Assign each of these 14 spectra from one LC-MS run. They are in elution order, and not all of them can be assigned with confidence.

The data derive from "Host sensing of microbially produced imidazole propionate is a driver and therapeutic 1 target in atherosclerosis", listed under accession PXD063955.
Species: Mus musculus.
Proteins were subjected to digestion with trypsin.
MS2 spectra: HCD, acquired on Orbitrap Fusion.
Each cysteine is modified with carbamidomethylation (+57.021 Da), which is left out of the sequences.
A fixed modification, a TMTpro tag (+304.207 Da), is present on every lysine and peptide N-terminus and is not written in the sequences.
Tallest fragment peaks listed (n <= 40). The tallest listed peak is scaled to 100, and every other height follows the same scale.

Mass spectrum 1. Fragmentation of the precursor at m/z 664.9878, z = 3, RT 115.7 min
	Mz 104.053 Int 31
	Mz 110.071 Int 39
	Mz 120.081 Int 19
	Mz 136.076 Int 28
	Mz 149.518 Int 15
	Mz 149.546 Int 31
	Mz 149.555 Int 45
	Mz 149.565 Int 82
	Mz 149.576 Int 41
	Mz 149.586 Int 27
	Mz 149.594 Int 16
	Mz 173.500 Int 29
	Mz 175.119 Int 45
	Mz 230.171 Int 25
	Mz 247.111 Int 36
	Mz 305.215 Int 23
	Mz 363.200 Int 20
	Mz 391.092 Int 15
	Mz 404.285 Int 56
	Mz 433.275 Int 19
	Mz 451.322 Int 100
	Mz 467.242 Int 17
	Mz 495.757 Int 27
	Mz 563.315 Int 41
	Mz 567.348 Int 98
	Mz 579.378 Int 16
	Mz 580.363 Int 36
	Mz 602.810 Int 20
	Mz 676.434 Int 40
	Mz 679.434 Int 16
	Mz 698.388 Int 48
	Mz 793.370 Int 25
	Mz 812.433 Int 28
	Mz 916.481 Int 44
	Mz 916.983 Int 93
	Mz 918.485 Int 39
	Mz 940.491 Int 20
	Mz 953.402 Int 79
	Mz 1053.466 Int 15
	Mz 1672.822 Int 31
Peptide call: VYMNQVCDDTVTSR isolated at M+1 - firm, 99%
Monoisotopic mass: 1990.9413 Da; Precursor neutral mass: 1991.942 Da (M+1 peak)
Fragment ions: 175.119 (y1) | 363.200 (y3) | 563.315 (y5) | 793.370 (y7) | 953.402 (y8) | 404.285 (b1) | 567.348 (b2) | 698.388 (b3) | 812.433 (b4) | 940.491 (b5) | 391.092 (CDD internal) | 104.053 (immonium M) | 136.076 (immonium Y) | 305.215 (whole tag)

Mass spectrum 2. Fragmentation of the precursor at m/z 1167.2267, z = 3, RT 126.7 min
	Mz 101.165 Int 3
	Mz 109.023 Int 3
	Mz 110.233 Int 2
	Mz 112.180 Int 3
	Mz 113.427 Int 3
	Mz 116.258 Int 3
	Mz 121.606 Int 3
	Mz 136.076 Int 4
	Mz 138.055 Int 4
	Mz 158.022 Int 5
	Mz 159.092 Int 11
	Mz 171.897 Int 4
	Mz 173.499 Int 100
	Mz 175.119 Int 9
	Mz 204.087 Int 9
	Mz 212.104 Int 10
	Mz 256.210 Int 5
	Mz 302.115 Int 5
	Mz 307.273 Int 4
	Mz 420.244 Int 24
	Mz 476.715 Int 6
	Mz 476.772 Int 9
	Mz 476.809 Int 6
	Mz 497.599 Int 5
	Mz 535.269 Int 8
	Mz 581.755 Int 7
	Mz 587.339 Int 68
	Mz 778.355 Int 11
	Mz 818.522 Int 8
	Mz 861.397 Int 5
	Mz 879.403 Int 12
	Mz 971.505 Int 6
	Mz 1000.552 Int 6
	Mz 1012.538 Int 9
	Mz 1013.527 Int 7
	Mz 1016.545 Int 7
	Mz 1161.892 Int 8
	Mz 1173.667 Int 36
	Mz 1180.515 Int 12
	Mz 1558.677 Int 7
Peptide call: N(deam)DQDTWDYTNPNLSGQGDPGSNPNKR - good, 90%
Monoisotopic mass: 3498.6533 Da; Error: +1.4 ppm; Precursor neutral mass: 3498.658 Da
Fragment ions: 175.119 (y1) | 818.522 (y4) | 1173.667 (y8) | 587.339 (y8^2) | 971.505 (y16^2) | 420.244 (b1) | 535.269 (b2) | 778.355 (b4) | 879.403 (b5) | 1180.515 (b7) | 1558.677 (b10) | 861.397 (b5-H2O) | 212.104 (NP internal) | 302.115 (WD internal) | 136.076 (immonium Y) | 159.092 (immonium W)

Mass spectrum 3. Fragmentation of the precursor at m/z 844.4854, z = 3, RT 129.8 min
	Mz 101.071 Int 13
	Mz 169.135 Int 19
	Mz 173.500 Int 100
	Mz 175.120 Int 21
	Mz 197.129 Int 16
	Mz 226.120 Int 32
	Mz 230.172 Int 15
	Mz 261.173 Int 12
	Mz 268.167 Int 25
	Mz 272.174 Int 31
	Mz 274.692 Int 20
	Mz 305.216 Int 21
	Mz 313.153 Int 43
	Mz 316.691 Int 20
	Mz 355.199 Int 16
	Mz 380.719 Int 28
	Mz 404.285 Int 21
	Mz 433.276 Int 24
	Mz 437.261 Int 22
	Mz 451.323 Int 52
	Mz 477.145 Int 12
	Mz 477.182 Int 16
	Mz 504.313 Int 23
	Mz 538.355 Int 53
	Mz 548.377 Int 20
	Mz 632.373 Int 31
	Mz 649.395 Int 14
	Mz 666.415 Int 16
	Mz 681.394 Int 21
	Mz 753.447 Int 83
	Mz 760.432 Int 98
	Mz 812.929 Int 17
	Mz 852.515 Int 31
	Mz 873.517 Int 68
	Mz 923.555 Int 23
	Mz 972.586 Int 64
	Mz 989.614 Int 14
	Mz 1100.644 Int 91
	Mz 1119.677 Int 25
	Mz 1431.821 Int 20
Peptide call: QAQQIVQPQSPVAVSQSK - firm, 99%
Monoisotopic mass: 2530.4364 Da; Error: -0.8 ppm; Precursor neutral mass: 2530.434 Da
Fragment ions: 451.323 (y1) | 538.355 (y2) | 666.415 (y3) | 753.447 (y4) | 852.515 (y5) | 923.555 (y6) | 1119.677 (y8) | 1431.821 (y11) | 433.276 (b1) | 504.313 (b2) | 632.373 (b3) | 760.432 (b4) | 873.517 (b5) | 972.586 (b6) | 1100.644 (b7) | 169.135 (PV-CO internal) | 197.129 (PV internal) | 226.120 (QP internal) | 268.167 (PVA internal) | 313.153 (PQS internal) | 355.199 (SPVA internal) | 101.071 (immonium Q) | 305.216 (whole tag)

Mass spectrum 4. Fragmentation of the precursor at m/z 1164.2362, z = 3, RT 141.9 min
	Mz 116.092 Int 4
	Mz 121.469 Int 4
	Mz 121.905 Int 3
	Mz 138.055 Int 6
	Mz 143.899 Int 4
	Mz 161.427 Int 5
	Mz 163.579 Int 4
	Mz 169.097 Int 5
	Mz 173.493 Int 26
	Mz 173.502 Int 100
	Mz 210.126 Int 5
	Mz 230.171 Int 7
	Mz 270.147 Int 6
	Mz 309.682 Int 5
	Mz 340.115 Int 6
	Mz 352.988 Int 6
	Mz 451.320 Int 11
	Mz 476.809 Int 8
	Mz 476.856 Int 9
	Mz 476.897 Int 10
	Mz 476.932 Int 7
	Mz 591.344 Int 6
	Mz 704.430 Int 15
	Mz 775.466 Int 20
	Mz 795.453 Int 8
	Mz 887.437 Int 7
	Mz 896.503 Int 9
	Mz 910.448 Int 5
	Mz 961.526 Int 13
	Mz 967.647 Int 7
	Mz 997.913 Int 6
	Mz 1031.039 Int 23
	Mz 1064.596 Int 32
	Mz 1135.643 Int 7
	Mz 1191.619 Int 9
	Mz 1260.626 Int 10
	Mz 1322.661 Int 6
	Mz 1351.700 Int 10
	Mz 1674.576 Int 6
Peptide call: ATNLAGETESVSDCADNVSEAPATSEQK isolated at M+1 - good, 85%
Monoisotopic mass: 3488.6710 Da; Precursor neutral mass: 3489.687 Da (M+1 peak)
Fragment ions: 451.320 (y1) | 795.453 (y4) | 896.503 (y5) | 1064.596 (y7) | 1135.643 (y8) | 1351.700 (y10) | 591.344 (b3) | 704.430 (b4) | 775.466 (b5) | 961.526 (b7) | 1191.619 (b9) | 1260.626 (b10-H2O) | 270.147 (PAT internal)

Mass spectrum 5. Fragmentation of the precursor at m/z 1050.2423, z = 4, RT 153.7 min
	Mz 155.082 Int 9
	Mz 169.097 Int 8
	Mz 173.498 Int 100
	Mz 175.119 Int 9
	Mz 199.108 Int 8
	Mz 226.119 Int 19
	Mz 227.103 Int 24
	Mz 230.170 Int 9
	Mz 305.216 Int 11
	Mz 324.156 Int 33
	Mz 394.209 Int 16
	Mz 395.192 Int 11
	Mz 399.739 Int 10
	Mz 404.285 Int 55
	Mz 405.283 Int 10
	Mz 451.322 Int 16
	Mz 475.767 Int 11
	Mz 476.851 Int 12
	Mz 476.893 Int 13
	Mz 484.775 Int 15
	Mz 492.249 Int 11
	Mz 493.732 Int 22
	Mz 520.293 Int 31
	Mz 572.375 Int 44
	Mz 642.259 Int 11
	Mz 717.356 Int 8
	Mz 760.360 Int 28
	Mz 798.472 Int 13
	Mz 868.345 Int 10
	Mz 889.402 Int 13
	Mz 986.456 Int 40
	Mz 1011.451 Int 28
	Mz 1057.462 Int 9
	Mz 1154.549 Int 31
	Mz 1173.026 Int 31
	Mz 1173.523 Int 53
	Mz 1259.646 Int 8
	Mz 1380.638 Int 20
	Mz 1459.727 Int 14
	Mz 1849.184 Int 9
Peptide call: VPAPESTASDEAPGAPAPPEPPESCAPEPAPEGPSQSER isolated at M+1 - good, 90%
Monoisotopic mass: 4195.9453 Da; Precursor neutral mass: 4196.940 Da (M+1 peak)
Fragment ions: 175.119 (y1) | 760.360 (y7) | 889.402 (y8) | 986.456 (y9) | 493.732 (y9^2) | 1154.549 (y11) | 1380.638 (y13) | 1011.451 (y19^2) | 1173.026 (y22^2) | 404.285 (b1) | 572.375 (b3) | 798.472 (b5) | 1259.646 (b10) | 1459.727 (b12) | 155.082 (PG internal) | 169.097 (PA internal) | 199.108 (PE-CO internal) | 226.119 (APG internal) | 227.103 (PE internal) | 324.156 (PPE internal) | 394.209 (PGAPA internal) | 395.192 (PAPE internal) | 492.249 (PAPPE internal) | 642.259 (PPESCA internal) | 305.216 (whole tag) | 1173.523 (y22^2 iso1)

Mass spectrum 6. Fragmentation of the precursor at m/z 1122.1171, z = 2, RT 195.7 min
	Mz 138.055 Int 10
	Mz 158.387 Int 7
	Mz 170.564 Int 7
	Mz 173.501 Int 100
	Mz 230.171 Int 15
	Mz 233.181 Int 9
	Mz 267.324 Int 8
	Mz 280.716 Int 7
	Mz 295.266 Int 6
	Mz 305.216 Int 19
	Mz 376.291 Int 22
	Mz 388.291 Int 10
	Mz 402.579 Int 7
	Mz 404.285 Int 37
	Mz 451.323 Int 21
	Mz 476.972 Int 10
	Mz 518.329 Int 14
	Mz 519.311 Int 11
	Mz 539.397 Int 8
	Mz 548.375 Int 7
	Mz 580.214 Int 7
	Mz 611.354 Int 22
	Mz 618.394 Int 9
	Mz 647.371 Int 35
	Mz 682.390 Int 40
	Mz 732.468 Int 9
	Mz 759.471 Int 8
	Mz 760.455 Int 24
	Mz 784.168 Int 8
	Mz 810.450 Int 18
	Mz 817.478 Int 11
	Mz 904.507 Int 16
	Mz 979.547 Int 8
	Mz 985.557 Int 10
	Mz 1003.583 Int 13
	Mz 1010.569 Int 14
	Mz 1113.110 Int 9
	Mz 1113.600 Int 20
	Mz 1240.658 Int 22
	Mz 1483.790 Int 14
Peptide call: VN(deam)QIGSVTESLQACK - tentative, 40%; else VNQ(deam)IGSVTESLQACK - speculative, 30%; else VNQ(deam)IGSVTESIQACK - speculative, 30%
Precursor neutral mass: 2242.220 Da
Fragment ions for the leading candidate: 451.323 (y1) | 611.354 (y2) | 682.390 (y3) | 810.450 (y4) | 1010.569 (y6) | 1240.658 (y8) | 1483.790 (y11) | 404.285 (b1) | 519.311 (b2) | 647.371 (b3) | 760.455 (b4) | 817.478 (b5) | 904.507 (b6) | 1003.583 (b7) | 376.291 (a1) | 1113.110 (p-H2O^2) | 1113.600 (p-NH3^2) | 305.216 (whole tag)

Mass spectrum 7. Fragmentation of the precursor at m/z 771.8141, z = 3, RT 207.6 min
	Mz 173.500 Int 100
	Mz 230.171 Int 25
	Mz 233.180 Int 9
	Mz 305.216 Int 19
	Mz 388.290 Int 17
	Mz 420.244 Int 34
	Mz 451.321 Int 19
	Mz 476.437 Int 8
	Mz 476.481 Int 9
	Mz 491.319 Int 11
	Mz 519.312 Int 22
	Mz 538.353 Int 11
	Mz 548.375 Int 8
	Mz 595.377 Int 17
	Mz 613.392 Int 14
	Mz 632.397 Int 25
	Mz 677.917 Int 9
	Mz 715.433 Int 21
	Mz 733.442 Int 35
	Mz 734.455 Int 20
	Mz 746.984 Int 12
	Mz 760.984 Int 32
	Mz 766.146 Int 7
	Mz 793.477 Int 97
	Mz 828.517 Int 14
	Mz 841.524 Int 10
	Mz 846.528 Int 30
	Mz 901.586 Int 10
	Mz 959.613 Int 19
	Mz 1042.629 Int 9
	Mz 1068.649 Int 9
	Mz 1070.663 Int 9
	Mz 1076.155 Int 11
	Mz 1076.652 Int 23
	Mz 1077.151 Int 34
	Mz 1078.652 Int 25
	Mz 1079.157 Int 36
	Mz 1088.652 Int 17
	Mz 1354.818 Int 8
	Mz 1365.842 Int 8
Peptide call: DLIISIEN(deam)ARKK - speculative, 30%; else DLISIIEN(deam)ARKK - speculative, 10%
The peaks leave doubt about the order of one residue pair.
Precursor neutral mass: 2312.420 Da
Fragment ions for the leading candidate: 451.321 (y1) | 613.392 (y5^2) | 1354.818 (y6) | 677.917 (y6^2) | 734.455 (y7^2) | 420.244 (b1) | 846.528 (b5) | 959.613 (b6) | 1088.652 (b7) | 828.517 (b5-H2O) | 1070.663 (b7-H2O) | 766.146 (p-NH3^3) | 305.216 (whole tag)

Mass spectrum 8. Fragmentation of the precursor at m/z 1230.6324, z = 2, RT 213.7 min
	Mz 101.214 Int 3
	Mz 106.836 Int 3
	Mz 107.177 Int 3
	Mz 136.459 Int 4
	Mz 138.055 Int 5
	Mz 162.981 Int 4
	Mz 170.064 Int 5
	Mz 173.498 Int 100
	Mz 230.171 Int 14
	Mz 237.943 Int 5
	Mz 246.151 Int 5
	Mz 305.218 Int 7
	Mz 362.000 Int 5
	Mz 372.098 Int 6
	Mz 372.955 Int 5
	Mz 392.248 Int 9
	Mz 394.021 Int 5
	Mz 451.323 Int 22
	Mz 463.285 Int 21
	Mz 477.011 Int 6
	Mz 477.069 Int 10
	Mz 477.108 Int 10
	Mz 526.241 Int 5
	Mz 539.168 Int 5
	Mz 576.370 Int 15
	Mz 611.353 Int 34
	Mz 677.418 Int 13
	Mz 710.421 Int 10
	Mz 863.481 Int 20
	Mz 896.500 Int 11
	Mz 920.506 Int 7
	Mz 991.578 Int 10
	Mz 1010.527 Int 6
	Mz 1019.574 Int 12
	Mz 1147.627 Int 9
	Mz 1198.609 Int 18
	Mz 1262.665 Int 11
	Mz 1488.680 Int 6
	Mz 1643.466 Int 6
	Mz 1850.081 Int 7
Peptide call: SALTGEGVQDGMNWVCK - firm, 99%
Monoisotopic mass: 2459.2434 Da; Error: +2.8 ppm; Precursor neutral mass: 2459.250 Da
Fragment ions: 451.323 (y1) | 611.353 (y2) | 710.421 (y3) | 896.500 (y4) | 1198.609 (y7) | 392.248 (b1) | 463.285 (b2) | 576.370 (b3) | 677.418 (b4) | 863.481 (b6) | 920.506 (b7) | 1019.574 (b8) | 1147.627 (b9) | 1262.665 (b10) | 991.578 (a8) | 305.218 (whole tag)

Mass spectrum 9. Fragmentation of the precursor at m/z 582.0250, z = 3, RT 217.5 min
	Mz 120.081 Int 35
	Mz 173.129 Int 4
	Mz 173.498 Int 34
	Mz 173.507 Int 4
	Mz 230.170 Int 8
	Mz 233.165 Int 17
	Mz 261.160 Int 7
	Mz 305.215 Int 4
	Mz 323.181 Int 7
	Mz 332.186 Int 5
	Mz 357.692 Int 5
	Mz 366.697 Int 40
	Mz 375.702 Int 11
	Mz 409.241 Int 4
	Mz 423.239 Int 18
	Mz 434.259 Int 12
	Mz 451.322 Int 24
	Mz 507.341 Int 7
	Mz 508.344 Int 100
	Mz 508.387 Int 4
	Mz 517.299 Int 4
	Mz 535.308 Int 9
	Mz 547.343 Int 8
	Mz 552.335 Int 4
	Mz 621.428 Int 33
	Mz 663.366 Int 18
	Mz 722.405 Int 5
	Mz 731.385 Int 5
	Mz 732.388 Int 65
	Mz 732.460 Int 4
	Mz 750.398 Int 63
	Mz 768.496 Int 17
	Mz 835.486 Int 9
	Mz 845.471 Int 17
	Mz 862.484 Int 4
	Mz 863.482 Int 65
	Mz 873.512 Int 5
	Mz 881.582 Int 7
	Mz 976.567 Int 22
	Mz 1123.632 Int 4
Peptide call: TDTGALLFIGK - firm, 99%
Monoisotopic mass: 1743.0428 Da; Error: +6.0 ppm; Precursor neutral mass: 1743.053 Da
Fragment ions: 451.322 (y1) | 508.344 (y2) | 621.428 (y3) | 768.496 (y4) | 881.582 (y5) | 750.398 (b5) | 863.482 (b6) | 976.567 (b7) | 1123.632 (b8) | 732.388 (b5-H2O) | 845.471 (b6-H2O) | 722.405 (a5) | 835.486 (a6) | 233.165 (LF-CO internal) | 261.160 (LF internal) | 120.081 (immonium F) | 305.215 (whole tag)

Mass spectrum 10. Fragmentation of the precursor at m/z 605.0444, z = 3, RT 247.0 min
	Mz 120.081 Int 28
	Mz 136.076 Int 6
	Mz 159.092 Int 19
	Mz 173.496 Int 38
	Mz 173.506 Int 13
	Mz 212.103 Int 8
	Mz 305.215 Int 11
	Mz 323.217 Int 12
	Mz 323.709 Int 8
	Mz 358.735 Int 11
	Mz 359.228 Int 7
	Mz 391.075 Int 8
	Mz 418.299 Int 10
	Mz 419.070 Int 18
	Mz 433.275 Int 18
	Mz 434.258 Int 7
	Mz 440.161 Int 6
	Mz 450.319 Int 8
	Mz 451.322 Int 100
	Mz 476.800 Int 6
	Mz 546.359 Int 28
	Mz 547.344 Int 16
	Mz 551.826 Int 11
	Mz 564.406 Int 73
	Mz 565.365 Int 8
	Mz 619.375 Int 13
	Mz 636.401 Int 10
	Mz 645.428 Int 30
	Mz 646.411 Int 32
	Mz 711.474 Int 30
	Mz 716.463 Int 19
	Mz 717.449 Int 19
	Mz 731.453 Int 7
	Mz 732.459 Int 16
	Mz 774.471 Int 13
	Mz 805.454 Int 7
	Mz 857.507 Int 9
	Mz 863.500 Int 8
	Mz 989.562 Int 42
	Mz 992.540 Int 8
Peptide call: Q(deam)IVAGTNLFIK - good, 85%; else QIVAGTN(deam)LFIK - speculative, 5%
Same sequence; the site is what is uncertain.
Monoisotopic mass: 1812.1006 Da; Error: +5.9 ppm; Precursor neutral mass: 1812.111 Da
Fragment ions for the leading candidate: 451.322 (y1) | 564.406 (y2) | 711.474 (y3) | 434.258 (b1) | 547.344 (b2) | 646.411 (b3) | 717.449 (b4) | 774.471 (b5) | 989.562 (b7) | 857.507 (b6-H2O) | 120.081 (immonium F) | 305.215 (whole tag)

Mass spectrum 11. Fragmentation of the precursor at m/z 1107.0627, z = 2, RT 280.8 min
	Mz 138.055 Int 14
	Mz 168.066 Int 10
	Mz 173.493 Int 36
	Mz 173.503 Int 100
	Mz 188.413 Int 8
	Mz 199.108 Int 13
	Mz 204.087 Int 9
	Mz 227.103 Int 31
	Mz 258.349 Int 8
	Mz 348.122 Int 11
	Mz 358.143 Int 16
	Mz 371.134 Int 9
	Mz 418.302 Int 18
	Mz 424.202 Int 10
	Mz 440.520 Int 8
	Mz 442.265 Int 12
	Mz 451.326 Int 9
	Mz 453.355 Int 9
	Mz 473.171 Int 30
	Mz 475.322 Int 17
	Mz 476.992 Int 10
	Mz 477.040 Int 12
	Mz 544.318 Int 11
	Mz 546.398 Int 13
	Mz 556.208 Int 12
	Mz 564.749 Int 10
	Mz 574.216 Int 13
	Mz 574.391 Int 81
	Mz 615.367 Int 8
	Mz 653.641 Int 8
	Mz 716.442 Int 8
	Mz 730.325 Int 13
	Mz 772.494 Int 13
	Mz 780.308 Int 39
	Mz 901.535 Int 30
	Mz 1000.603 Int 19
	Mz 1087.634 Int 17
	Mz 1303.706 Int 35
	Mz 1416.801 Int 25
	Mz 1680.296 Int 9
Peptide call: LGVPTEVSTDIPEM(ox)DTST isolated at M+1 - good, 85%
Monoisotopic mass: 2211.0789 Da; Precursor neutral mass: 2212.111 Da (M+1 peak)
Fragment ions: 418.302 (b1) | 475.322 (b2) | 574.391 (b3) | 772.494 (b5) | 901.535 (b6) | 1000.603 (b7) | 1087.634 (b8) | 1303.706 (b10) | 1416.801 (b11) | 546.398 (a3)

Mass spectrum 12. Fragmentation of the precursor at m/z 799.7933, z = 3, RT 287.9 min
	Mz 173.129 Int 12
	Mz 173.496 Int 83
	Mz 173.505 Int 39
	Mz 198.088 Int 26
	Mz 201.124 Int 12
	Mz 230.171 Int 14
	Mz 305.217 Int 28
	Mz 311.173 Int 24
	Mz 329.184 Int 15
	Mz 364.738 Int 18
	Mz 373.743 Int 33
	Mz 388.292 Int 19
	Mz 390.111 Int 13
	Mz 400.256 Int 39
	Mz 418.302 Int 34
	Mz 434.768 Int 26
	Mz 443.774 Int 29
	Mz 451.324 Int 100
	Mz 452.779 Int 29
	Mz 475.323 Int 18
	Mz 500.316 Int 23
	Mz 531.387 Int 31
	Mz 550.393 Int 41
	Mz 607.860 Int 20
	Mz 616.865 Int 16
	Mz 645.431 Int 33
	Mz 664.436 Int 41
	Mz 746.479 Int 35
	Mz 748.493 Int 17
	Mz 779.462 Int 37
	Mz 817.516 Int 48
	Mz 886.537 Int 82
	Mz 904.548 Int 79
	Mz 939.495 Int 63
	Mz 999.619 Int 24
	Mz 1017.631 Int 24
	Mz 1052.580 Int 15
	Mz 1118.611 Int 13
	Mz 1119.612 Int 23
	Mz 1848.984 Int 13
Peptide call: IINTASIQSLICN(deam)NVK - good, 95%
Monoisotopic mass: 2396.3594 Da; Error: -0.6 ppm; Precursor neutral mass: 2396.358 Da
Fragment ions: 451.324 (y1) | 550.393 (y2) | 664.436 (y3) | 779.462 (y4) | 939.495 (y5) | 1052.580 (y6) | 418.302 (b1) | 531.387 (b2) | 645.431 (b3) | 746.479 (b4) | 817.516 (b5) | 904.548 (b6) | 1017.631 (b7) | 1848.984 (y14-H2O) | 886.537 (b6-H2O) | 999.619 (b7-H2O) | 173.129 (SI-CO internal) | 201.124 (SI internal) | 311.173 (INT-H2O internal) | 329.184 (INT internal) | 390.111 (CN(deam)N internal) | 305.217 (whole tag)

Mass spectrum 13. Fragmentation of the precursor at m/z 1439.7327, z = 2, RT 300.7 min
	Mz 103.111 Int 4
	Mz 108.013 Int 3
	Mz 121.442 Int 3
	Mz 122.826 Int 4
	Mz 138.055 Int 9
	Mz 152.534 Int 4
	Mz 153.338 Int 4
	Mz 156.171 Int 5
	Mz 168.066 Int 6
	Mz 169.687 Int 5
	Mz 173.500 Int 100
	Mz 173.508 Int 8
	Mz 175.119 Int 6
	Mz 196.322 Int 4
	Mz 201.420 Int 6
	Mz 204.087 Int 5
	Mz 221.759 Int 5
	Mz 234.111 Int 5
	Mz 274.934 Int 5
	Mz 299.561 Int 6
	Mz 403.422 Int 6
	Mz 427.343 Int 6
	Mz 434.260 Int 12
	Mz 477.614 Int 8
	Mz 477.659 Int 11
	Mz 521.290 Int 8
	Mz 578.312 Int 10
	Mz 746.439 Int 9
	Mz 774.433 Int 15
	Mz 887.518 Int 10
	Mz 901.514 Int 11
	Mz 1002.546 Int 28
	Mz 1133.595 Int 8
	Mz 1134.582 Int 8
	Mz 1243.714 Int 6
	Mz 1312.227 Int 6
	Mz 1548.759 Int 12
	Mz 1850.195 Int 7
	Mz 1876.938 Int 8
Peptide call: ESGPVLDMPVPSSFNDITQEAALR isolated at M+1 - fair, 75%; else ESGPVLDMPVPSSFN(deam)DITQEAALR - speculative, 10%
Deamidation and a 13C precursor both add about 1 Da.
Precursor neutral mass: 2877.451 Da (M+1 peak)
Fragment ions for the leading candidate: 175.119 (y1) | 901.514 (y8) | 1548.759 (y14) | 434.260 (b1) | 521.290 (b2) | 578.312 (b3) | 774.433 (b5) | 887.518 (b6) | 1002.546 (b7) | 1133.595 (b8) | 746.439 (a5)

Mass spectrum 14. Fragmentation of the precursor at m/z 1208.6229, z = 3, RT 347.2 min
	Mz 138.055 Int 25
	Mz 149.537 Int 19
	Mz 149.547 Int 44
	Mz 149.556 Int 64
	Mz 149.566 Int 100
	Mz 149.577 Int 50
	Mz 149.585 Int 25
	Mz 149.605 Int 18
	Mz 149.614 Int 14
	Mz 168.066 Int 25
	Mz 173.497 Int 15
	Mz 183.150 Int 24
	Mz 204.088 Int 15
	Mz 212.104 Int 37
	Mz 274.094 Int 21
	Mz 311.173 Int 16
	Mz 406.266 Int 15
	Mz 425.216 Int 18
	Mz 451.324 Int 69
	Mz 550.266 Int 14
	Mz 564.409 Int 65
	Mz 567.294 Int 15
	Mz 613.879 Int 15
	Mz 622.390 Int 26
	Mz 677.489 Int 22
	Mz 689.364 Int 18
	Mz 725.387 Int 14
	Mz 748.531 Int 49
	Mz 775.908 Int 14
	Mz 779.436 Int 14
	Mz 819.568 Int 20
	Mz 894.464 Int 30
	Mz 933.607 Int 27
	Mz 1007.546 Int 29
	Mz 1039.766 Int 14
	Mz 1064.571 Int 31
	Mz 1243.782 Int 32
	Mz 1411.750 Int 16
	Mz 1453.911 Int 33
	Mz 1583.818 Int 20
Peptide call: TMLEDLGM(ox)DNEGDDDPVPLPNVNAAILK isolated at M+3 - good, 85%
Monoisotopic mass: 3619.8247 Da; Precursor neutral mass: 3622.847 Da (M+3 peak)
Fragment ions: 451.324 (y1) | 564.409 (y2) | 677.489 (y3) | 748.531 (y4) | 819.568 (y5) | 933.607 (y6) | 1243.782 (y9) | 622.390 (y9^2) | 1453.911 (y11) | 406.266 (b1) | 779.436 (b4) | 894.464 (b5) | 1007.546 (b6) | 1064.571 (b7) | 613.879 (y9-NH3^2) | 212.104 (PN internal) | 311.173 (PNV internal) | 425.216 (PNVN internal) | 567.294 (PNVNAA internal)